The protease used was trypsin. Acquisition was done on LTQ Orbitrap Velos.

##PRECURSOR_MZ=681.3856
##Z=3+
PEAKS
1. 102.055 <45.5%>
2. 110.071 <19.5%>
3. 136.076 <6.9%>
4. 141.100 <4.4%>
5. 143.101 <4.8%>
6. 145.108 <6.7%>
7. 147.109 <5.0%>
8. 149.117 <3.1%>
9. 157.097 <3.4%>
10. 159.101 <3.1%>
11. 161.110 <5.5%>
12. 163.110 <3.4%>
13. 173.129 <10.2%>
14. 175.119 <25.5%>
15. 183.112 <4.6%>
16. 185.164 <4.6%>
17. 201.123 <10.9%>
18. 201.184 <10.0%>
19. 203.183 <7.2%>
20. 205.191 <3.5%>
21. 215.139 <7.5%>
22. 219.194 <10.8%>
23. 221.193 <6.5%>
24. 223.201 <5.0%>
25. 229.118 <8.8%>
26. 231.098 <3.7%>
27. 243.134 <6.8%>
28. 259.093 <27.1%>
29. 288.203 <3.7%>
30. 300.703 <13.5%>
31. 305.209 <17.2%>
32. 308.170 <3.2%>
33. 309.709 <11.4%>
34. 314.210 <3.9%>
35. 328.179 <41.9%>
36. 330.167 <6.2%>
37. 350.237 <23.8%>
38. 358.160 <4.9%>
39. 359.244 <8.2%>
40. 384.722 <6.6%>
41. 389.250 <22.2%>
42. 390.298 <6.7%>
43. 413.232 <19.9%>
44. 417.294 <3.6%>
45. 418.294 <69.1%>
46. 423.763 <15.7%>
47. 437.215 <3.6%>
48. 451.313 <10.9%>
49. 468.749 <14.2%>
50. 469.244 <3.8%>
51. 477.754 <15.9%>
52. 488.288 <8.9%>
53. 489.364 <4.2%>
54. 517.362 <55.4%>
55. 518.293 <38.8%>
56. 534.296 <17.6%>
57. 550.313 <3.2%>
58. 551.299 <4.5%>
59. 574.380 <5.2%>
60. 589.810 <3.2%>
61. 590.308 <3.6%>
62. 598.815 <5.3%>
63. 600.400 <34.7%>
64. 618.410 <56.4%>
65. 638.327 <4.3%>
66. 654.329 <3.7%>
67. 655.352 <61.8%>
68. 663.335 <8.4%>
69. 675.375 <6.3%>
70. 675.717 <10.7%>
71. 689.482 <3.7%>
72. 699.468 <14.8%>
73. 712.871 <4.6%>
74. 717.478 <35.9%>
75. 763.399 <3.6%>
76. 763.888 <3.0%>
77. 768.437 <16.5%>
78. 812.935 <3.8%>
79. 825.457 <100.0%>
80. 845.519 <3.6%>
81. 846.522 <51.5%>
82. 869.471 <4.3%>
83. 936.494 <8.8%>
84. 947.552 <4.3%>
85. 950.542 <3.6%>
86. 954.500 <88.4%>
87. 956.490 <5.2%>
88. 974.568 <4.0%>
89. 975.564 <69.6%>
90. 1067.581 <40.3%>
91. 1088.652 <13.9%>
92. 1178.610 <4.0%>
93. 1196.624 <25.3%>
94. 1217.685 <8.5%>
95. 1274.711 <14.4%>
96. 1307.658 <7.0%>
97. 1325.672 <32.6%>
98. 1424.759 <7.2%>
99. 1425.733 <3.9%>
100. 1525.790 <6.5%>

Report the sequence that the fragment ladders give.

The precursor at m/z 681.3856 with charge 3+ has a neutral mass of 2041.135 Da.

Stepping through the y ions from the C-terminus, beginning from water plus a proton (19.018):
y1 175.119: +156.101 = R
y2 288.203: +113.084 = L/I
y3 389.250: +101.047 = T
y4 518.293: +129.043 = E
y5 655.352: +137.059 = H
y6 768.437: +113.085 = L/I
y7 825.457: +57.020 = G
y8 954.500: +129.043 = E
y9 1067.581: +113.081 = L/I
y10 1196.624: +129.043 = E
y11 1325.672: +129.048 = E
y13 1525.790: +200.118 = perhaps L/I + S, or T + V (order unknown)
Subtracting the last y ion from MH+: 516.35 = perhaps L/I + V, after taking off the terminal +304.21 (order unknown)

b ions read from the N-terminal end; the starting point is a proton (1.007):
b1 418.294: +417.287 = L/I with the terminal +304.21
b2 517.362: +99.068 = V
b3 618.410: +101.048 = T
b4 717.478: +99.068 = V
b5 846.522: +129.044 = E
b6 975.564: +129.042 = E
b7 1088.652: +113.088 = L/I
b8 1217.685: +129.033 = E
b9 1274.711: +57.026 = G

Peptide: (itraq8)-IVTVEELEGLHETIR | calculated mass: 2041.136 Da. Telling L from I takes more than these masses.

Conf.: secure, 99%
Fragment assignments:
imm E	102.06
imm H	110.07
internal VT-CO	173.13
y1	175.12
internal VT-H2O	183.11
internal VT	201.12
internal TI	215.14
internal VE	229.12
internal ET	231.10
internal EL	243.13
internal EE	259.09
y2	288.20
internal GLH	308.17
y5²⁺	328.18
internal TVE	330.17
internal VEE	358.16
y6²⁺	384.72
y3	389.25
a1	390.30
y7²⁺	413.23
b1	418.29
internal EGLH	437.22
y8-H2O²⁺	468.75
y8-NH3²⁺	469.24
y8²⁺	477.75
a2	489.36
b2	517.36
y4	518.29
y9²⁺	534.30
y10-H2O²⁺	589.81
y10-NH3²⁺	590.31
y10²⁺	598.82
b3-H2O	600.40
b3	618.41
y5-NH3	638.33
y11-H2O²⁺	654.33
y5	655.35
y11²⁺	663.34
prec-H2O³⁺	675.38
prec-NH3³⁺	675.72
a4	689.48
b4-H2O	699.47
y12²⁺	712.87
b4	717.48
y13²⁺	763.40
y6	768.44
y14²⁺	812.94
y7	825.46
b5	846.52
y8-H2O	936.49
y8	954.50
b6	975.56
y9	1067.58
b7	1088.65
y10-H2O	1178.61
y10	1196.62
b8	1217.69
b9	1274.71
y11-H2O	1307.66
y11	1325.67
y13	1525.79